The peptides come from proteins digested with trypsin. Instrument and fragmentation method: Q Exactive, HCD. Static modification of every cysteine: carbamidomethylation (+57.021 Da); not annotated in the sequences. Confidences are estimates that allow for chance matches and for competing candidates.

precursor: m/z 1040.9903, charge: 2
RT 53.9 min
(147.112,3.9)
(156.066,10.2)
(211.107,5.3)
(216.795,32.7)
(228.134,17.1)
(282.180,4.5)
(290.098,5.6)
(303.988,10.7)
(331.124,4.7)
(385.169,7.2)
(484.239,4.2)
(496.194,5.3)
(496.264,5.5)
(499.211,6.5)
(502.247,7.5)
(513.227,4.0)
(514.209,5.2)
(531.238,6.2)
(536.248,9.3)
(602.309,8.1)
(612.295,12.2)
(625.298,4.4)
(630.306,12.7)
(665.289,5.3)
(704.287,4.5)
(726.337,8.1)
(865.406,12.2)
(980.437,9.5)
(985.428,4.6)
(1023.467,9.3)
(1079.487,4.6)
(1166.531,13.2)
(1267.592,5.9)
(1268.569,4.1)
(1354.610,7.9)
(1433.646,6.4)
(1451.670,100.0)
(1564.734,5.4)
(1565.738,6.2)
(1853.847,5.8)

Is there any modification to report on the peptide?
Negative.

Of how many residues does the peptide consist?
The peptide is 19 residues long.

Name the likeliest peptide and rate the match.
VQSDSLPSTSVDSLETCQK
Assignment confidence: very high

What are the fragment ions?
147.112 = y1, 211.107 = b2-NH3, 228.134 = b2, 290.098 = internal-SDS, 331.124 = internal-QSD, 499.211 = b5-H2O, 536.248 = y4, 602.309 = a6, 612.295 = b6-H2O, 625.298 = y11-H2O²⁺, 630.306 = b6, 665.289 = y5, 726.337 = y13²⁺, 865.406 = y7, 980.437 = y8, 985.428 = b10-NH3, 1079.487 = y9, 1166.531 = y10, 1267.592 = y11, 1354.610 = y12, 1433.646 = y13-H2O, 1451.670 = y13, 1564.734 = y14, 1565.738 = y14 13C, 1853.847 = y17

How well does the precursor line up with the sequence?
Calculated m/z: 1040.9888; error: +1.4 ppm.

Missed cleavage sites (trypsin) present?
The peptide contains none.

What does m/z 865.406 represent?
The signal at m/z 865.406 corresponds to y7, namely the last 7 residues (SLETCQK), charge 1+.